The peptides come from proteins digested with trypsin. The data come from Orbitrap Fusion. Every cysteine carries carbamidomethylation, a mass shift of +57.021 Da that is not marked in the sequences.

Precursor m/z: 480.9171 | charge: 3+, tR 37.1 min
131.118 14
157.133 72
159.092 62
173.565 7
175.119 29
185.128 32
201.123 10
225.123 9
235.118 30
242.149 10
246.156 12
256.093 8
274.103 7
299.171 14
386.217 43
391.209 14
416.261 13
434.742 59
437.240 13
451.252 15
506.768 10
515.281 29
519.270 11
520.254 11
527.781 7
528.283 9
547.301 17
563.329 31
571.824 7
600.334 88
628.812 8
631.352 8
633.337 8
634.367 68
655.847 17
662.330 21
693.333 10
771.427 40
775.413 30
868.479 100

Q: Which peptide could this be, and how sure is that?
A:
#1 LASDWPHAFGLAR | 99%

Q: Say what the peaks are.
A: 175.12 = y1, 246.16 = y2, 416.26 = y4, 563.33 = y5, 634.37 = y6, 771.43 = y7, 386.22 = y7²⁺, 868.48 = y8, 434.74 = y8²⁺, 527.78 = y9²⁺, 628.81 = y11²⁺, 185.13 = b2, 519.27 = y9-NH3²⁺, 157.13 = a2, 235.12 = internal-PH, 242.15 = internal-GLA, 256.09 = internal-ASD-H2O, 274.10 = internal-ASD, 159.09 = immonium W, 528.28 = y9²⁺ M+1

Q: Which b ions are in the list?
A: b2.

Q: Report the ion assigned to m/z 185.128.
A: m/z 185.128 corresponds to b2, i.e. the first 2 residues (LA), charge 1+.

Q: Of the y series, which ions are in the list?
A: y1, y2, y4, y5, y6, y7, y8, y9 and y11.